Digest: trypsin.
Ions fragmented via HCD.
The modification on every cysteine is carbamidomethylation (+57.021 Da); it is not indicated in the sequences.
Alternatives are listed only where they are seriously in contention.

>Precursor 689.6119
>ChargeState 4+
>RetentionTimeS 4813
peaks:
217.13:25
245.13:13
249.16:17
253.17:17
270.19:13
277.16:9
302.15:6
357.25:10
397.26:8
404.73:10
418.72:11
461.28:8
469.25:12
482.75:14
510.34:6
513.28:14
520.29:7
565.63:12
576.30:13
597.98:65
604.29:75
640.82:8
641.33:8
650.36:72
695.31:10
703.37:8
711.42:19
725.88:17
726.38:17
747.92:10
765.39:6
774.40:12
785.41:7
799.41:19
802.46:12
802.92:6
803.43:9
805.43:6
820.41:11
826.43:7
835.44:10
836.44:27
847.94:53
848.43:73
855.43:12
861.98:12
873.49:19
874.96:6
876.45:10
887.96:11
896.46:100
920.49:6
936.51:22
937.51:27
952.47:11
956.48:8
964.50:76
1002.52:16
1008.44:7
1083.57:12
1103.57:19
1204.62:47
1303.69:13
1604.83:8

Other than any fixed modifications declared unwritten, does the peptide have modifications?
None.

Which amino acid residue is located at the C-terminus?
R = arginine.

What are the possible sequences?
IRPPADWQPPFAVEVDNFRFTPR
ID confidence: 0.99

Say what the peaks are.
520.29: y4, 937.51: y7, 469.25: y7 2+, 576.30: y9 2+, 640.82: y10 2+, 725.88: y12 2+, 799.41: y13 2+, 847.94: y14 2+, 565.63: y14 3+, 896.46: y15 2+, 597.98: y15 3+, 270.19: b2, 650.36: b6, 836.44: b7, 418.72: b7 2+, 964.50: b8, 482.75: b8 2+, 1604.83: b14, 802.92: b14 2+, 887.96: y15-NH3 2+, 253.17: b2-NH3, 936.51: a8, 217.13: int. PF-CO, 245.13: int. PF, 641.33: int. PPFAVE, 695.31: int. PPADWQ, 726.38: y12 2+ iso1, 803.43: b14 2+ iso1, 848.43: y14 2+ iso1
Apparently also in the isolation window: RVSTCPFCFGPFVTTEAYELHLK/4 at m/z 690.59, with 397.26: y3, 510.34: y4, 604.29: b5, 873.49: y7, 1002.52: y8, 1008.44: b8, 1103.57: y9, 1204.62: y10, 1303.69: y11